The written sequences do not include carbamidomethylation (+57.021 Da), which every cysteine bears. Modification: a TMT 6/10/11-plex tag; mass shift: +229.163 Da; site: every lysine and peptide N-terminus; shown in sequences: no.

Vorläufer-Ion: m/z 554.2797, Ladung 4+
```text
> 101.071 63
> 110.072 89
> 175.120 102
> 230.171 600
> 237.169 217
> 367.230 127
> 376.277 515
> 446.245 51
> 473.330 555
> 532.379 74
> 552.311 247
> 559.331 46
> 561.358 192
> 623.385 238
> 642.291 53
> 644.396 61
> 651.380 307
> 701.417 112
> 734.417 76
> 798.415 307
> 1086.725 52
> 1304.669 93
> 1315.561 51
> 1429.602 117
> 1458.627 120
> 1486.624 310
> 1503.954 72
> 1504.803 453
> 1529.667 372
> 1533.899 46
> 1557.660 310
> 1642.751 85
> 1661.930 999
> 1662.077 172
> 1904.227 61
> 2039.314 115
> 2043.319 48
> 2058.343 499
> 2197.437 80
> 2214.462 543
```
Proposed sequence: HCDDDGRTENGALAPK
Posterior probability: 0.99
Alternatives: nothing close
Modified residues: only the fixed ones
Molecular formula: C85[13C]8H150N26[15N]2O32S
Calculated mass: 2213.0901 Da
Error: -0.2 ppm
Share of listed intensity explained: 40%
Source protein: Zinc finger protein 24 (ZNF24, P17028)
Location: 188-203
Organism: Homo sapiens
Precursor neutral mass: 2213.090 Da
Ion assignments: 110.072 (imm H), 230.171 (intact tag), 237.169 (y2++), 367.230 (b1), 376.277 (y1), 473.330 (y2), 642.291 (b3), 1315.561 (b9), 1429.602 (b10), 1458.627 (a11), 1486.624 (b11), 1529.667 (a12), 1557.660 (b12)

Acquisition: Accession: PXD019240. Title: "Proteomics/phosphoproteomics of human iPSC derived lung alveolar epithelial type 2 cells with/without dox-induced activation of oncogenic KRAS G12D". The sample was obtained from Homo sapiens. Sample details: strain: iPSC line with NKX2-1 GFP and SFTPC tdTomato reporters; material: iPSC-derived alveolar epithelial type 2 cells; genotype: doxycycline-inducible KRAS G12D in AAVS1; extract: whole proteome; tmt mix: doxycycline vs vehicle. The proteins were cleaved with trypsin. The experiment used Q Exactive HF-X as its mass spectrometer. Note that fragments of known charge are reported as if singly charged.